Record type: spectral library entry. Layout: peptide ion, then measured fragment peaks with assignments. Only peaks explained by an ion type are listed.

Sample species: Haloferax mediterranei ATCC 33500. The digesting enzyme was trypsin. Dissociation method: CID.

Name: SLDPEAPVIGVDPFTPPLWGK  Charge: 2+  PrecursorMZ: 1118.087
72.079 (22) "imm. V"
204.133 (14) "y2"
227.103 (29) "internal-PE"
316.155 (17) "b3"
390.210 (20) "y3"
413.163 (15) "internal-DPEA"
413.207 (17) "b4"
595.266 (24) "b6-H2O"
613.281 (100) "b6"
697.403 (91) "y6"
798.443 (28) "y7"
809.402 (17) "b8"
904.472 (21) "b9-H2O"
922.489 (28) "b9"
960.512 (95) "y18++"
1018.011 (20) "y19++"
1042.574 (41) "y9"
1078.569 (33) "b11"
1157.593 (13) "y10"
1313.682 (43) "y12"
1426.749 (13) "y13"
1510.765 (26) "a15"
1538.764 (18) "b15"
1604.864 (15) "y15-H2O"
1622.880 (68) "y15"
Probability correct: 0.99

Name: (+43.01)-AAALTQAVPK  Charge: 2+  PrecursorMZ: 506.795
70.066 (17) "imm. P"
86.096 (53) "imm. L/I"
101.070 (19) "imm. Q"
101.107 (21) "imm. K"
115.049 (51) "b1"
147.112 (29) "y1"
186.086 (98) "b2"
244.166 (85) "y2"
257.124 (100) "b3"
370.207 (27) "b4"
525.297 (16) "y5-NH3"
643.379 (17) "y6"
756.465 (41) "y7"
Probability correct: 0.90

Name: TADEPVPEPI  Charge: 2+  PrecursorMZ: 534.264
70.065 (40) "imm. P"
86.096 (33) "imm. L/I"
173.090 (20) "b2"
229.154 (100) "y2"
340.189 (8) "y3-H2O"
417.161 (14) "b4"
455.250 (13) "y4"
514.211 (7) "b5"
613.281 (10) "b6"
Probability correct: 0.99